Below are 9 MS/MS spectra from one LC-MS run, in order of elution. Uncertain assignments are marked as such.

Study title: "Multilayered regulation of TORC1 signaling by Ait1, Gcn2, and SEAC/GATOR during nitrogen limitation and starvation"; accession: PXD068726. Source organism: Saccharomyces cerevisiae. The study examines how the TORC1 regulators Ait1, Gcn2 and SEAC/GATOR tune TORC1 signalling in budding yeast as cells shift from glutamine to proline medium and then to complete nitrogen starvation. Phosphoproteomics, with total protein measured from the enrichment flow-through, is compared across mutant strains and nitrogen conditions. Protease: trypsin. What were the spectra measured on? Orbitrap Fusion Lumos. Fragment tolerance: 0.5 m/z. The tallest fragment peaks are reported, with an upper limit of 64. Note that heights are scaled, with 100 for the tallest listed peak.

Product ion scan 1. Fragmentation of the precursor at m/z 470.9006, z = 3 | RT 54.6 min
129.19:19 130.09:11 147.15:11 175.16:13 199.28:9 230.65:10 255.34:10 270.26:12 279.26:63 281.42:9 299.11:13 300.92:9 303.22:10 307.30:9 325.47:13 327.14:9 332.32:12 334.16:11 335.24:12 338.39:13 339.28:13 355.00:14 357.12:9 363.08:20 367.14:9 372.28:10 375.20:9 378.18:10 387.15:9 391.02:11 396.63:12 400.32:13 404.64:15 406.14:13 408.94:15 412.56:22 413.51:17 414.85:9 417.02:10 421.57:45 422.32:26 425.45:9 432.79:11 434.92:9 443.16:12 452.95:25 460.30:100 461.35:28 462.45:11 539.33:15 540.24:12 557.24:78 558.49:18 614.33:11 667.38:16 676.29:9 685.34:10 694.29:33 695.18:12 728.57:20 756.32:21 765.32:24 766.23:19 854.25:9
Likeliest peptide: RLST(+79.97)SSAAPPTSR (confidence 50%); RLSTS(+79.97)SAAPPTSR (confidence 25%); RLS(+79.97)TSSAAPPTSR (confidence 20%); RLSTSS(+79.97)AAPPTSR (confidence 10%)
The fragments leave the site open.
Explained peaks under the best match:
y1	175.16
y5^2	279.26
y3	363.08
y4	460.30
y4 M+1	461.35
y5	557.24
b7-98	685.34
b6-18	694.29
b6-18 M+1	695.18
b8-98	756.32
b8	854.25

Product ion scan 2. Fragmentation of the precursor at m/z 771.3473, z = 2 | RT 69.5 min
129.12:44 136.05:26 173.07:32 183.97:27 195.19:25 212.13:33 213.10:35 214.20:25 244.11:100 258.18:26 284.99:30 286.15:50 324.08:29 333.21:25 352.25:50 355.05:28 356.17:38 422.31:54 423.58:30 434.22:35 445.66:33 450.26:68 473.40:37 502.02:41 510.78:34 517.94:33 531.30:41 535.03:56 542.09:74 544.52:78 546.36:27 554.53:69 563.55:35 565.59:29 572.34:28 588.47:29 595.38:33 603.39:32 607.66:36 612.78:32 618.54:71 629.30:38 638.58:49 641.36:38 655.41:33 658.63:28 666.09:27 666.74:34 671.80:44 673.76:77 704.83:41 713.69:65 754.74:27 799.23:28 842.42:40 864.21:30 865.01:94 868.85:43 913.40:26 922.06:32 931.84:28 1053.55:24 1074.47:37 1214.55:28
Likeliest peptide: QTAS(+79.97)PLSSSTEEPK (confidence 98%)
Matched intensity: 18% | Order not shown by the fragments: Q1-S4, P5-L6, P13-K14
Explained peaks:
y1-18	129.12
b2-18	212.13
b2-17	213.10
y2	244.11
y3-18	355.05
y4	502.02
y11-98^2	572.34
y5	603.39
y13-98^2	658.63
y8	864.21
y10	1074.47
y12-98	1214.55

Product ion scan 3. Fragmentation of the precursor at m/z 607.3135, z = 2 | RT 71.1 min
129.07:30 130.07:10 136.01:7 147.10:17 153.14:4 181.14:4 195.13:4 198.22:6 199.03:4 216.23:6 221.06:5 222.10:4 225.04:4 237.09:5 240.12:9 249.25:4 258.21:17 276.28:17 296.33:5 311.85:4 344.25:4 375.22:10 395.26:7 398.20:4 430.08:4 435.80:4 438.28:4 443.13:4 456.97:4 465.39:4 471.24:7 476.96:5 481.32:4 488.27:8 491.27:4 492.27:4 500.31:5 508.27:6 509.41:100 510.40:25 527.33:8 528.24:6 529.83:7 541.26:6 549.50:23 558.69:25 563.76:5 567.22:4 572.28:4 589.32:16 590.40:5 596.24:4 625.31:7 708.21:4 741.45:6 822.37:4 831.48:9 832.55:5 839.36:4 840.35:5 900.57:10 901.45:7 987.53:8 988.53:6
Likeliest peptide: KSS(+79.97)LETIVEK (confidence 90%); KS(+79.97)SLETIVEK (confidence 5%)
The fragments leave the site open.
Matched intensity: 42% | Order not shown by the fragments: K1-S2, L4-E5
Explained peaks under the best match:
y1-18	129.07
y1	147.10
b2	216.23
y2-18	258.21
y2	276.28
y3	375.22
b4-98	398.20
y4-17	471.24
y4	488.27
b5-98	527.33
parent-98^2	558.69
y5-17	572.28
y5	589.32
y5 M+1	590.40
b5	625.31
b6-18	708.21
b7-98	741.45
b7-17	822.37
y7	831.48
y7 M+1	832.55
b7	839.36
y8-98	900.57
y8-98 M+1	901.45
y9-98	987.53
y9-98 M+1	988.53

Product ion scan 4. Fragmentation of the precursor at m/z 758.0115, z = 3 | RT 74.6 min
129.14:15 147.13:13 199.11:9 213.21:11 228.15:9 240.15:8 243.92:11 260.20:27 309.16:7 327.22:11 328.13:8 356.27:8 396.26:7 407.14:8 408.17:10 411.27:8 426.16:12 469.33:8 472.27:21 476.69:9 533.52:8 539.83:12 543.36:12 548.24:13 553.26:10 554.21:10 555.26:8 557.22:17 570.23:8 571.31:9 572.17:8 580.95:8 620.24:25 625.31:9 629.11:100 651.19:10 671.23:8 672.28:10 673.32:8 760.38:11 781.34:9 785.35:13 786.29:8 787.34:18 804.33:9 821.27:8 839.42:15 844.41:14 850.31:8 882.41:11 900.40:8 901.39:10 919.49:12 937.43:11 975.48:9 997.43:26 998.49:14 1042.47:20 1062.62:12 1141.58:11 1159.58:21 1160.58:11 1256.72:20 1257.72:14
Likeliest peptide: SSTS(+79.97)VQSSATPPSNTSSNPDIK (confidence 30%); S(+79.97)STSVQSSATPPSNTSSNPDIK (confidence 25%); SS(+79.97)TSVQSSATPPSNTSSNPDIK (confidence 15%); SST(+79.97)SVQSSATPPSNTSSNPDIK (confidence 10%); other (confidence 20%)
The fragments leave the site open.
Explained peaks under the best match:
y1-18	129.14
y1	147.13
y2	260.20
y4	472.27
b11-18^2	548.24
y11-18^2	571.31
y12^2	629.11
y7	760.38
b19-98^2	900.40
y9	975.48
y10	1062.62
y11-18	1141.58
y11	1159.58
y11 M+1	1160.58
y12	1256.72
y12 M+1	1257.72

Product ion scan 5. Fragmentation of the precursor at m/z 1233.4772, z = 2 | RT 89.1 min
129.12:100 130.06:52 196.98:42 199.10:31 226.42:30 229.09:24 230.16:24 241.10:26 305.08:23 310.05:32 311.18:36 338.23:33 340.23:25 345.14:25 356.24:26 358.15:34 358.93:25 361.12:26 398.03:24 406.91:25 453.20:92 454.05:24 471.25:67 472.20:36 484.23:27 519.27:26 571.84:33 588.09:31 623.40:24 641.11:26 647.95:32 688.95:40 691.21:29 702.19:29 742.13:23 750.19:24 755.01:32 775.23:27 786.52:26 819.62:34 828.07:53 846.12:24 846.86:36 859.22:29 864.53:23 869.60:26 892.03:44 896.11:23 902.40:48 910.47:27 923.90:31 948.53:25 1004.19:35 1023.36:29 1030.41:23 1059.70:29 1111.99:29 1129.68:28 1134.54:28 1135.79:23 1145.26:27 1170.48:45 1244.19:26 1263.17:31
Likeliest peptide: DNKLPLS(+79.97)NENDSS(+79.97)DEEENEK (confidence 35%); DNKLPLSNENDS(+79.97)S(+79.97)DEEENEK (confidence 30%); DNKLPLS(+79.97)NENDS(+79.97)SDEEENEK (confidence 25%)
The fragments leave the site open.
Explained peaks under the best match:
b2	230.16
b3	358.15
b4-18	453.20
b4	471.25
y4	519.27
y5	647.95
b7-98	750.19
y7	892.03
y10-17	1244.19

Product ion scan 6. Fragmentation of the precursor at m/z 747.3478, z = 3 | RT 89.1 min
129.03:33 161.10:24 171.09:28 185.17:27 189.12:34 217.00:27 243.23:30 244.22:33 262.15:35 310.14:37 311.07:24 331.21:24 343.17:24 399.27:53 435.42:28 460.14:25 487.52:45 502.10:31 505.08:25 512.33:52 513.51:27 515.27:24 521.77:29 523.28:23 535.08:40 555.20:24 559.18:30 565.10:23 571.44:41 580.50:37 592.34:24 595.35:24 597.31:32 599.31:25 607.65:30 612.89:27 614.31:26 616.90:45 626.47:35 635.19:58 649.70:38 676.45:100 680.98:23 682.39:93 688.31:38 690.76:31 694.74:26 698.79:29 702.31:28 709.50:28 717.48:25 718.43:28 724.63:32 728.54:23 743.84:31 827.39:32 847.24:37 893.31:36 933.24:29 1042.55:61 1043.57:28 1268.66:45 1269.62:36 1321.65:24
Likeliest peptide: TSADTLTTT(+79.97)PESQSLDLHSR (confidence 70%); TSADT(+79.97)LTTTPESQSLDLHSR (confidence 10%); TSADTLT(+79.97)TTPESQSLDLHSR (confidence 5%)
The fragments leave the site open.
Explained peaks under the best match:
a2	161.10
b2-18	171.09
b2	189.12
y2	262.15
y3	399.27
y4	512.33
y9^2	521.77
b10^2	535.08
y11^2	635.19
y12-98^2	676.45
b14-98^2	702.31
y7	827.39
y9	1042.55
y9 M+1	1043.57
y11	1268.66
y11 M+1	1269.62

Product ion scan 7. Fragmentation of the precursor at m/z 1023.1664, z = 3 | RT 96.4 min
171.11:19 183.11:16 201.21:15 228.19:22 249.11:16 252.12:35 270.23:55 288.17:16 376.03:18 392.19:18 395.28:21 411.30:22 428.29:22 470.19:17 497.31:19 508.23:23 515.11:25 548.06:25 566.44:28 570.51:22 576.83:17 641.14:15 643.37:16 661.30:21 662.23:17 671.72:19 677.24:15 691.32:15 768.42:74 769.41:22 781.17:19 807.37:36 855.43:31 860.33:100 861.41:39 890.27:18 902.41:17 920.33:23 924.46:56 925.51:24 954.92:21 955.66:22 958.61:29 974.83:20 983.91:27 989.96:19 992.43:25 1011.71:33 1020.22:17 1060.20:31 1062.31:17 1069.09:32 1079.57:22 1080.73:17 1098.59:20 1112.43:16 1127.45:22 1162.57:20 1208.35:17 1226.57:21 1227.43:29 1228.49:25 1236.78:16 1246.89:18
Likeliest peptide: LSSLSASTSNIS(+79.97)PSTSSTSISHSPTPANLR (confidence 60%); LSS(+79.97)LSASTSNISPSTSSTSISHSPTPANLR (confidence 5%); LSSLSASTSNISPSTSSTS(+79.97)ISHSPTPANLR (confidence 5%); other (confidence 30%)
The fragments leave the site open.
Explained peaks under the best match:
b2-18	183.11
b2 or b4^2	201.21
y2-18	270.23
y2 or b3	288.17
y8^2	428.29
b5-18	470.19
y7	768.42
y7 M+1	769.41
y8	855.43
y18^2	920.33
y19-98^2	954.92
y9	992.43
y20-98^2	1011.71
y20^2	1060.20
y10	1079.57
y10 M+1	1080.73
y23-98^2	1162.57

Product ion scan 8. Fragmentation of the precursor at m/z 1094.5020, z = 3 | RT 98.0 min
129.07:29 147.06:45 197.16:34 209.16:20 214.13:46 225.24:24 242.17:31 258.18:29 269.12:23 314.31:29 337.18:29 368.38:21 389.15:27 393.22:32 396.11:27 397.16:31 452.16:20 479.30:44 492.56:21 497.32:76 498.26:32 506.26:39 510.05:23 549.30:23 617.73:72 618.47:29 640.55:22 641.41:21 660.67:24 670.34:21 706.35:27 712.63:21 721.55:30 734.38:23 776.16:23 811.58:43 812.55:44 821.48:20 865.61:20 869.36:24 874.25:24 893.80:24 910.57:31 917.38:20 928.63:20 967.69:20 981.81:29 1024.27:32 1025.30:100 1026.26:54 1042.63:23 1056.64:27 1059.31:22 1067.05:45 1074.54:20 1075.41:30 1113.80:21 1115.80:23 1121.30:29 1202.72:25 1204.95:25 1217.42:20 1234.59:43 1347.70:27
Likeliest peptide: QLGNTS(+79.97)S(+79.97)VANTPSEIPDAHKAEQEDIIEK (confidence 35%); QLGNTS(+79.97)SVANT(+79.97)PSEIPDAHKAEQEDIIEK (confidence 20%); QLGNTSS(+79.97)VANT(+79.97)PSEIPDAHKAEQEDIIEK (confidence 20%); other (confidence 25%)
The fragments leave the site open.
Explained peaks under the best match:
y1-18	129.07
y1	147.06
a2	214.13
b2	242.17
y2-18	258.18
y3	389.15
b4-17	396.11
b5-17	497.32
b5-17 M+1	498.26
y11^2	670.34
b15-18^2	821.48
y7	874.25
y17-18^2	967.69
y18^2	1025.30
y9	1074.54
y19^2	1075.41
y10	1202.72
b22^2	1204.95
y22^2	1217.42

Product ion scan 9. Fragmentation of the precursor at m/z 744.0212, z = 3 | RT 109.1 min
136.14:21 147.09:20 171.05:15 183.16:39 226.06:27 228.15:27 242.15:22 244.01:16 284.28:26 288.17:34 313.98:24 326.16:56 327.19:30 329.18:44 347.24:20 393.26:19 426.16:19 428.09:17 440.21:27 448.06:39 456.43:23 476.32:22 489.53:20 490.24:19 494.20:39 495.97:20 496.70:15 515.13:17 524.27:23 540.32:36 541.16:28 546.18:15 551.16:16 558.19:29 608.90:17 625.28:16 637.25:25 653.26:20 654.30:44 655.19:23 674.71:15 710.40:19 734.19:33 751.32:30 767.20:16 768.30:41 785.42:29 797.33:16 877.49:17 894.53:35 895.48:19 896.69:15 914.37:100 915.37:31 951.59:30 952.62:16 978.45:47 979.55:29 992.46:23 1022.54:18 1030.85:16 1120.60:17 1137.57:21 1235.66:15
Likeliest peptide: QNSNNINPLDAGPSFS(+79.97)PLHK (confidence 95%)
Matched intensity: 40% | Order not shown by the fragments: Q1-N5, I6-L9, A11-G12, P13-S16, P17-L18
Explained peaks:
y1	147.09
b2-17	226.06
y2	284.28
b4-18	426.16
y8-98^2 or y7^2	448.06
y4-18 or y9-98^2	476.32
y4	494.20
y8^2	496.70
b5-18	540.32
b5	558.19
b6-18	653.26
b6-17	654.30
b6-17 M+1	655.19
y12^2 or y13-98^2	674.71
y6-98	710.40
b7-17	768.30
b7 or b15^2	785.42
y7-98	797.33
y7-18	877.49
b9-17	978.45
b9-17 M+1	979.55
y8	992.46
y10-98	1022.54
y10	1120.60
y11-98	1137.57
y11	1235.66